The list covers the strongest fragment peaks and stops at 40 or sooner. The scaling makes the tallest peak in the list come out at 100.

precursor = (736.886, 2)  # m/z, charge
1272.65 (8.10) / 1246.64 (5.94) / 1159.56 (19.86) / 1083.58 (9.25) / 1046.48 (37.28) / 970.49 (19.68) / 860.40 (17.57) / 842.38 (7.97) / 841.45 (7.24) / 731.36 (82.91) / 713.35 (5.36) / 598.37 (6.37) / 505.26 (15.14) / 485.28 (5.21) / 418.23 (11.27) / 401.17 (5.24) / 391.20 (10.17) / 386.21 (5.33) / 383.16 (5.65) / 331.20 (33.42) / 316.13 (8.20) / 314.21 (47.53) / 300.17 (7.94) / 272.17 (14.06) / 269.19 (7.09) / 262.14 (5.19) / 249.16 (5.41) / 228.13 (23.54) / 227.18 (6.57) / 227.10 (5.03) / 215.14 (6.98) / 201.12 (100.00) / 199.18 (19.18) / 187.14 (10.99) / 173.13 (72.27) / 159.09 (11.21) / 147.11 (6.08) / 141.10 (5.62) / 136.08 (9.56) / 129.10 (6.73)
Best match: TVIIWEPESSPSK (99%)
Molecular formula: C67H105N15O22
Theoretical neutral mass: 1471.7559 Da
Intensity explained: 75%
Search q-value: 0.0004
Precursor neutral mass: 1471.757 Da
Order not fixed by the main ion series: T1-V2, P7-E8, P11-S12
Fragment ions: y1 (147.11), y3 (331.20), y4 (418.23), y5 (505.26), y7 (731.36), y8 (860.40), y9 (1046.48), y10 (1159.56), y11 (1272.65), b2 (201.12), b3 (314.21), y1-H2O (129.10), y7-H2O (713.35), a2 (173.13), int. II-CO (199.18), int. EP (227.10), int. II (227.18), int. IW (300.17), int. WE (316.13), int. PESS (401.17), immonium W (159.09)

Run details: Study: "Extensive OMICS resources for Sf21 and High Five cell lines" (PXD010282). Species listed for the study: Spodoptera frugiperda and Trichoplusia ni. Sample conditions: strain: Sf21; material: cells; extract: tryptic peptides, high pH reversed-phase prefractionated; method: MaxQuant Andromeda peak list, HCD FTMS. Protease for the digest: trypsin. Fragments with a clear isotope pattern were recalculated as singly charged ions.